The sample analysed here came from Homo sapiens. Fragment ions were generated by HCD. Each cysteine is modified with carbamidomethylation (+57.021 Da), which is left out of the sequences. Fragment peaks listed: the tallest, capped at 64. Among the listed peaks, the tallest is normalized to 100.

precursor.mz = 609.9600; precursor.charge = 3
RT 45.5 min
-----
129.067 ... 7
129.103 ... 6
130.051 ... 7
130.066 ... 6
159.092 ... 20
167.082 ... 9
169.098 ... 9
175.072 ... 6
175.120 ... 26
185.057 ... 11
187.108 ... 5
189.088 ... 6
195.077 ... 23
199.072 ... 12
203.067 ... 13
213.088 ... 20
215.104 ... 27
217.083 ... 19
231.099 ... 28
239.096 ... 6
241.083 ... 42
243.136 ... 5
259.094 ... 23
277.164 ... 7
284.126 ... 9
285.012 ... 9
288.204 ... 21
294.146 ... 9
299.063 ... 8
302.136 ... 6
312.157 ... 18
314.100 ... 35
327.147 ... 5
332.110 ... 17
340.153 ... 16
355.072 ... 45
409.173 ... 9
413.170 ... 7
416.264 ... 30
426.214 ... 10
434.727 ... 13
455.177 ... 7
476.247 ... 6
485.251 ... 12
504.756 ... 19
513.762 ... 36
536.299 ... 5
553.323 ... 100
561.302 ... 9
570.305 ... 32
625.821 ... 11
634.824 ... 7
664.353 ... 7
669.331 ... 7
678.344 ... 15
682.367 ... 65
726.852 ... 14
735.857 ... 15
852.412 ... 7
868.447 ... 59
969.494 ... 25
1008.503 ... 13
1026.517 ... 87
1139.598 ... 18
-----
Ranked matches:
* EEVDSELGTWEHQLR (confident)
Modifications: none; Theoretical neutral mass: 1826.8435 Da; Share of listed intensity explained: 82%; Protein match: SURP and G-patch domain-containing protein 1 (SUGP1, Q8IWZ8); Neutral mass: 1826.858 Da
Labelled peaks: 159.092 imm. W, 175.072 internal DS-28, 175.120 y1, 185.057 internal DS-18, 187.108 internal VD-28, 189.088 internal SE-28, 199.072 internal SE-18, 203.067 internal DS, 215.104 internal VD, 217.083 internal SE, 231.099 a2, 241.083 b2-18, 243.136 internal EL, 259.094 b2, 277.164 y4(2+), 284.126 internal VDS-18, 288.204 y2, 302.136 internal VDS, 314.100 internal DSE-18, 332.110 internal DSE, 340.153 b3-18, 416.264 y3, 426.214 y6-17(2+), 434.727 y6(2+), 455.177 b4-18, 476.247 y7-18(2+), 485.251 y7(2+), 504.756 y8-18(2+), 513.762 y8(2+), 536.299 y4-17, 553.323 y4, 561.302 y9-18(2+), 570.305 y9(2+), 625.821 y10-18(2+), 634.824 y10(2+), 664.353 y5-18, 669.331 y11-18(2+), 678.344 y11(2+), 682.367 y5, 726.852 y12-18(2+), 735.857 y12(2+), 868.447 y6, 969.494 y7, 1008.503 y8-18, 1026.517 y8, 1139.598 y9